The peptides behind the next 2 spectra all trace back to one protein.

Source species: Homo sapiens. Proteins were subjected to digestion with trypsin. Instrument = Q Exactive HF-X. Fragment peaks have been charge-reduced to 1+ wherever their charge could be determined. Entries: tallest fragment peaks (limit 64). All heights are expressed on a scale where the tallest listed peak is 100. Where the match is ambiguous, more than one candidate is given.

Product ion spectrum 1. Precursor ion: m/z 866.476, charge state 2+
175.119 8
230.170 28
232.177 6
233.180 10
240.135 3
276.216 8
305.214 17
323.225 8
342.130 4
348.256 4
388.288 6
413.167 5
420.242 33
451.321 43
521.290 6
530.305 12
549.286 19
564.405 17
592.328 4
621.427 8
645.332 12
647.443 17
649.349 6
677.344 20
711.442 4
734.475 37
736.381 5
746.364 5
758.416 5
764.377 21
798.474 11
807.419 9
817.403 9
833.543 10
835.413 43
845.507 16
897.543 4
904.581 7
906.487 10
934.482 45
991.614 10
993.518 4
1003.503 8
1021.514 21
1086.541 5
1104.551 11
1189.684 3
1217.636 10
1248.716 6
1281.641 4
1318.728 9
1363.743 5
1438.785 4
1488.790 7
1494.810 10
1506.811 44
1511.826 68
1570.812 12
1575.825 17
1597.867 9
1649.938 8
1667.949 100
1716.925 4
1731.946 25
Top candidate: [TMTpro]-DEQSAVSM[Oxidation]LK[TMTpro]
Confidence: 0.99
Peaks accounted for:
175.119 8 n/a
230.170 28 n/a
232.177 6 n/a
233.180 10 n/a
240.135 3 n/a
276.216 8 n/a
305.214 17 intact tag
323.225 8 n/a
342.130 4 n/a
348.256 4 n/a
388.288 6 n/a
413.167 5 n/a
420.242 33 b1
451.321 43 y1
521.290 6 a2
530.305 12 n/a
549.286 19 b2
564.405 17 y2
592.328 4 n/a
621.427 8 n/a
645.332 12 n/a
647.443 17 y3-CH4SO
649.349 6 a3
677.344 20 b3
711.442 4 y3
734.475 37 y4-CH4SO
736.381 5 a4
746.364 5 b4-H2O
758.416 5 n/a
764.377 21 b4
798.474 11 y4
807.419 9 a5
817.403 9 b5-H2O
833.543 10 y5-CH4SO
835.413 43 b5
845.507 16 n/a
897.543 4 y5
904.581 7 y6-CH4SO
906.487 10 a6
934.482 45 b6
991.614 10 y7-CH4SO
993.518 4 a7
1003.503 8 b7-H2O
1021.514 21 b7
1086.541 5 n/a
1104.551 11 b8-CH4SO
1189.684 3 n/a
1217.636 10 b9-CH4SO
1248.716 6 y9-CH4SO
1281.641 4 b9
1318.728 9 n/a
1363.743 5 n/a
1438.785 4 n/a
1488.790 7 n/a
1494.810 10 n/a
1506.811 44 n/a
1511.826 68 n/a
1570.812 12 n/a
1575.825 17 n/a
1597.867 9 n/a
1649.938 8 n/a
1667.949 100 n/a
1716.925 4 n/a
1731.946 25 prec

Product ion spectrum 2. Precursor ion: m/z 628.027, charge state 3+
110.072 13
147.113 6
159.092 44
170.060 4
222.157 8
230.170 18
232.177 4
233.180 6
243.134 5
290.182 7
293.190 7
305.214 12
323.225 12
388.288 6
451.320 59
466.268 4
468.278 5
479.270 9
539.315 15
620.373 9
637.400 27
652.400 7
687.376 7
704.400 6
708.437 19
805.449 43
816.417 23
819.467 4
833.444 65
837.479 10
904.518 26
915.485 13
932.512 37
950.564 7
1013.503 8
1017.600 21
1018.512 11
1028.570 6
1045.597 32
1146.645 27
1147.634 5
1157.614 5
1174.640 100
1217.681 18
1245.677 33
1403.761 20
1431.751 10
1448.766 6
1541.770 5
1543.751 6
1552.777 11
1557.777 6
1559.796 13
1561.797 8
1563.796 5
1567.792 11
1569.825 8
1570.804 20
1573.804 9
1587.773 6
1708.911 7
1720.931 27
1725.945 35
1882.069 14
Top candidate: [TMTpro]-RENEVLEAWK[TMTpro]
Confidence: 0.99
Peaks accounted for:
110.072 13 n/a
147.113 6 n/a
159.092 44 immonium W
170.060 4 n/a
222.157 8 n/a
230.170 18 n/a
232.177 4 n/a
233.180 6 n/a
243.134 5 internal LE
290.182 7 n/a
293.190 7 n/a
305.214 12 intact tag
323.225 12 n/a
388.288 6 n/a
451.320 59 y1
466.268 4 n/a
468.278 5 n/a
479.270 9 n/a
539.315 15 n/a
620.373 9 y2-NH3
637.400 27 y2
652.400 7 n/a
687.376 7 b3-NH3
704.400 6 b3
708.437 19 y3
805.449 43 a4
816.417 23 b4-NH3
819.467 4 y4-H2O
833.444 65 b4
837.479 10 y4
904.518 26 a5
915.485 13 b5-NH3
932.512 37 b5
950.564 7 y5
1013.503 8 n/a
1017.600 21 a6
1018.512 11 n/a
1028.570 6 b6-NH3
1045.597 32 b6
1146.645 27 a7
1147.634 5 n/a
1157.614 5 b7-NH3
1174.640 100 b7
1217.681 18 a8
1245.677 33 b8
1403.761 20 y9-H2O
1431.751 10 b9
1448.766 6 n/a
1541.770 5 n/a
1543.751 6 n/a
1552.777 11 n/a
1557.777 6 n/a
1559.796 13 n/a
1561.797 8 n/a
1563.796 5 n/a
1567.792 11 n/a
1569.825 8 n/a
1570.804 20 n/a
1573.804 9 n/a
1587.773 6 n/a
1708.911 7 n/a
1720.931 27 n/a
1725.945 35 n/a
1882.069 14 prec

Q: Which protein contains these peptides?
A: Spectrin beta chain, non-erythrocytic 1 (SPTBN1, Q01082).